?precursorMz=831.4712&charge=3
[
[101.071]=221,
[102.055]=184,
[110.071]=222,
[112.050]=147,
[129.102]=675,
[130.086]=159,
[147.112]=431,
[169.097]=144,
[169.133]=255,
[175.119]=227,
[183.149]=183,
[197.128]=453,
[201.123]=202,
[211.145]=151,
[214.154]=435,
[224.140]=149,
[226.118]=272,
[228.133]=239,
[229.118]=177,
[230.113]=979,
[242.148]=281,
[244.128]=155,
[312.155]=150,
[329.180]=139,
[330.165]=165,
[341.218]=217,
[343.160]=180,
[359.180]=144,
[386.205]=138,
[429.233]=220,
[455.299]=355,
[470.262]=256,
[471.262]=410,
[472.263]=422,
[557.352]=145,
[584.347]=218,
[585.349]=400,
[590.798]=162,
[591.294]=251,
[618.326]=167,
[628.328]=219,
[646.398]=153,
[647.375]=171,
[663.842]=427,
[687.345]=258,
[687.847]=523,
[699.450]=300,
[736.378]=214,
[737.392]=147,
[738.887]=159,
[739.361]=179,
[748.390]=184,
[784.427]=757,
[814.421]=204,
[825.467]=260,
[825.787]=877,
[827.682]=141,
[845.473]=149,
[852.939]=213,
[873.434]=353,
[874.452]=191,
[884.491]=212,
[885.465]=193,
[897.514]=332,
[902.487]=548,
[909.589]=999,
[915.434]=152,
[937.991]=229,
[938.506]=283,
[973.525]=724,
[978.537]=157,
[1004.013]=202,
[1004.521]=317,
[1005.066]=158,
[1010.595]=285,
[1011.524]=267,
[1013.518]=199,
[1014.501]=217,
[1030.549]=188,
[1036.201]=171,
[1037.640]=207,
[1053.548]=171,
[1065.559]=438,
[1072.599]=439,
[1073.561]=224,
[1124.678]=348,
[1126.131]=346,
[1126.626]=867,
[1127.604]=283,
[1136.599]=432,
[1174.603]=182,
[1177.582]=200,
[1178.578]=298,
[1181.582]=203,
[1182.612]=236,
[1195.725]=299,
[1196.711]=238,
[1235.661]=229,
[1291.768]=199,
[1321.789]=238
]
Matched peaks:
a1 101.07
imm E 102.06
y1 175.12
a2 214.15
b2-H2O 224.14
internal-GAP 226.12
b2 242.15
y8++ 455.30
b10-H2O++ 590.80
b10-NH3++ 591.29
y6 699.45
precursor-H2O+++ 825.47
precursor-NH3+++ 825.79
y8 909.59
y10 1037.64
y11 1124.68
y21++ 1126.13
y21++ 13C 1126.63
b10-NH3 1181.58
y12 1195.73
Leading candidate: QINEEIVRDTVASGAPINAILLR 90%
PTMs: none; Monoisotopic mass: 2491.3758 Da; Mass error: +6.4 ppm; Matched intensity: 25%; Residues whose order the peaks leave open: Q1-I2, N3-V11, G14-A15, P16-I17, N18-L22

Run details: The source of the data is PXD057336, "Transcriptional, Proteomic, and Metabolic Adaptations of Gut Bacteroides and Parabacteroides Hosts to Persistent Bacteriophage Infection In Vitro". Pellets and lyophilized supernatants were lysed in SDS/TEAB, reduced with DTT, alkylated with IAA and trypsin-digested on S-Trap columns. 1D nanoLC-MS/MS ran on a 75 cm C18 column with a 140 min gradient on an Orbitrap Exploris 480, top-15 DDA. The protease used was trypsin. The mass spectrometer used was Orbitrap Exploris 480, with HCD as the fragmentation method.